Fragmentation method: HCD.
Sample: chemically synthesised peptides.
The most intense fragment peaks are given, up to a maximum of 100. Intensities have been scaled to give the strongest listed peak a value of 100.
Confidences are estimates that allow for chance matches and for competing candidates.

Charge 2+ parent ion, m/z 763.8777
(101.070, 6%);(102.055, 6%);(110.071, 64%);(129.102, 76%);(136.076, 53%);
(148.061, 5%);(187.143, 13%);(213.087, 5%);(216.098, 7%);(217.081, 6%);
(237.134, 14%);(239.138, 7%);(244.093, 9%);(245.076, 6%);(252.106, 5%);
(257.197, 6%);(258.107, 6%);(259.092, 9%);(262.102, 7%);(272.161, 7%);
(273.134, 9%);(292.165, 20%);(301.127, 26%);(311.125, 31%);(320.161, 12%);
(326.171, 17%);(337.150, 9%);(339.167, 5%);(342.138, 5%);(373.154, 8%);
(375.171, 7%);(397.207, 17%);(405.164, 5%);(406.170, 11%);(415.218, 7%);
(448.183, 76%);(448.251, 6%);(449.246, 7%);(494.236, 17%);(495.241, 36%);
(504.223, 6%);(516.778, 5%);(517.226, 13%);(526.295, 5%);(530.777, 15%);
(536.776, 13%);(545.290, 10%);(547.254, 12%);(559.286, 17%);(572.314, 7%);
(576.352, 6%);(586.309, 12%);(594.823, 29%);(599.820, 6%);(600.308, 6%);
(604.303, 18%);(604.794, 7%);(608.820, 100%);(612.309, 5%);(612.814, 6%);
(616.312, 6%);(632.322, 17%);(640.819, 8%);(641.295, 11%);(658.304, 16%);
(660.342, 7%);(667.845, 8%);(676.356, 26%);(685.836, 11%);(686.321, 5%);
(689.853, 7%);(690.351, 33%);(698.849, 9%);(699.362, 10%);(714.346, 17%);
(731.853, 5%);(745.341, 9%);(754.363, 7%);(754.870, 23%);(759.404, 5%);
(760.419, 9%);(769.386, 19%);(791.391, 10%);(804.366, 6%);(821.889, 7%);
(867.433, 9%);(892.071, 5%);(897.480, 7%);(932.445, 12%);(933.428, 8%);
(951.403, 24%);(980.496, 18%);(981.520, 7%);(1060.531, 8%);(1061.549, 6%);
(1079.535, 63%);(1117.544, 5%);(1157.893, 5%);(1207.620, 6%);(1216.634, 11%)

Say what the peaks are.
imm(E) = 102.055, imm(H) = 110.071, a2 = 129.102, imm(Y) = 136.076, y1 = 148.061, VH internal = 237.134, KK internal = 257.197, a3 = 292.165, y2 = 311.125, b3 = 320.161, C[Carbamidomethyl]ML internal = 405.164, y3 = 448.183, b4 = 448.251, y4 = 547.254, b5 = 576.352, b10-H2O++ = 599.820, b10-NH3++ = 600.308, y9++ = 604.303, b10++ = 608.820, y5 = 660.342, y10++ = 685.836, b11++ = 690.351, y11++ = 714.346, precursor-H2O++ = 754.870, b7 = 867.433, y7 = 951.403, b8 = 980.496, b10 = 1216.634

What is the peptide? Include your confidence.
VGYKKC[Carbamidomethyl]MLVHYE 99%

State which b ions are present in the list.
b3, b4, b5, b7, b8, b10 and b11.